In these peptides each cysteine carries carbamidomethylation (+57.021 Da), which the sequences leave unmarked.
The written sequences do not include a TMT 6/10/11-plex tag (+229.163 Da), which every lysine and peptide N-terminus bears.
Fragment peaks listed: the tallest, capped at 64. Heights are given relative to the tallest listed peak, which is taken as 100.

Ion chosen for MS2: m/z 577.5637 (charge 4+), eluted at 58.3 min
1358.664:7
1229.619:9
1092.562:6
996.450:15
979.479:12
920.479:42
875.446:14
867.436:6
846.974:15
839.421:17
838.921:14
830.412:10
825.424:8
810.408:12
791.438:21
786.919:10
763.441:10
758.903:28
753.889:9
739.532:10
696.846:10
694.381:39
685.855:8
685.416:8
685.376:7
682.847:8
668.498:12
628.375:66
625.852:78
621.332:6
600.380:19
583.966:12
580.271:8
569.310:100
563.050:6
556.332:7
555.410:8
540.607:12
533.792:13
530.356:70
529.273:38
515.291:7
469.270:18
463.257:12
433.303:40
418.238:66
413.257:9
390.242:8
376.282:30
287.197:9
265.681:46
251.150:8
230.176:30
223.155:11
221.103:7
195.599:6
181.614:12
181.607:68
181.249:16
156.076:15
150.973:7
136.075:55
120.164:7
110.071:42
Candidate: GMPLYEHIAELNGTPGK plus a sodium ion in place of a proton (+21.982 Da), site not determined 90%
Protein match: Enolase (eno, P0A6Q1); Protein's organism: Escherichia coli; Neutral mass: 2306.226 Da
Peak annotations: y1 at 376.282, y2 at 433.303, y3 at 530.356, y3^2+ at 265.681, y8^2+ at 533.792, y9^2+ at 569.310, y10^2+ at 625.852, y11^2+ at 694.381, y11^3+ at 463.257, y12^2+ at 758.903, b1 at 287.197, b2 at 418.238, b3 at 515.291, b4 at 628.375, b5 at 791.438, b6 at 920.479, b7^2+ at 529.273, b9^2+ at 621.332, b10^2+ at 696.846, b12^2+ at 810.408, b13^2+ at 838.921, y11-H2O^2+ at 685.376, b13-NH3^2+ at 830.412, a2 at 390.242, a4 at 600.380, a5 at 763.441, int. HI-CO at 223.155, int. HI at 251.150, immonium H at 110.071, immonium Y at 136.075, b13^2+ iso1 at 839.421

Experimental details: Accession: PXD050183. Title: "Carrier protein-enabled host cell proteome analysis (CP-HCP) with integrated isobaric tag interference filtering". Sample from Escherichia coli. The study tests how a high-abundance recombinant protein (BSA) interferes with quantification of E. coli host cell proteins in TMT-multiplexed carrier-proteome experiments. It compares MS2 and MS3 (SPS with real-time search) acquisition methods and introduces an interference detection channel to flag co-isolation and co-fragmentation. The sample: strain: DH5-alpha; material: cell lysate digest; medium: LB broth. Digestion enzyme: trypsin. Measured on Orbitrap Fusion (HCD).